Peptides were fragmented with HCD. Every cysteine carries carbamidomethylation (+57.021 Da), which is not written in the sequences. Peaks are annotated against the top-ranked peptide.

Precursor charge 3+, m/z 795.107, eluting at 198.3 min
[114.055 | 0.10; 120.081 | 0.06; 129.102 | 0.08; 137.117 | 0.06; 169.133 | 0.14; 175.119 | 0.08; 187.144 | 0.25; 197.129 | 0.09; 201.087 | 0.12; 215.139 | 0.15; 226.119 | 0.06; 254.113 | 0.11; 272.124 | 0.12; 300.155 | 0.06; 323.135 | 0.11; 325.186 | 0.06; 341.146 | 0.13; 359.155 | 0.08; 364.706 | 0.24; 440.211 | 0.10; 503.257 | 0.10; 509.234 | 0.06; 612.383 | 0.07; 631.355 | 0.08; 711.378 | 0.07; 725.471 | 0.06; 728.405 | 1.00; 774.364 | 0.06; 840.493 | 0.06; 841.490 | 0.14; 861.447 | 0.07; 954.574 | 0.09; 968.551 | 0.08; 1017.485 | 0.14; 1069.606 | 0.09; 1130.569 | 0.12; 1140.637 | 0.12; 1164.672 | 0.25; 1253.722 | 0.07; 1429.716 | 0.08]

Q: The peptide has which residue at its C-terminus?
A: Residue: arginine (R).

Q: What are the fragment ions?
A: [(175.119, "y1 +R"), (503.257, "y4 +EQA"), (631.355, "y5 +K"), (728.405, "y6 +P"), (364.706, "y6++"), (841.490, "y7 +I"), (954.574, "y8 +L"), (1069.606, "y9 +D"), (1140.637, "y10 +A"), (1253.722, "y11 +L"), (114.055, "b1 +(+42.01)-A"), (201.087, "b2 +S"), (272.124, "b3 +A"), (359.155, "b4 +S"), (774.364, "b8"), (1017.485, "b10 +KD"), (1130.569, "b11 +I"), (1429.716, "b14 +LAD"), (711.378, "y6-NH3"), (254.113, "b3-H2O"), (341.146, "b4-H2O"), (300.155, "int. LAD")]

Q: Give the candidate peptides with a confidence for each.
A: (+42.01)-ASASSTNLKDILADLIPKEQAR, probability 99%

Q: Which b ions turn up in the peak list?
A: b1, b2, b3, b4, b8, b10, b11 and b14.

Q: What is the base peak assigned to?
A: It is y6 at m/z 728.405: the last 6 residues (PKEQAR), charge 1+.

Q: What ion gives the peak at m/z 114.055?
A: m/z 114.055: b1, the first residue (A), charge 1+.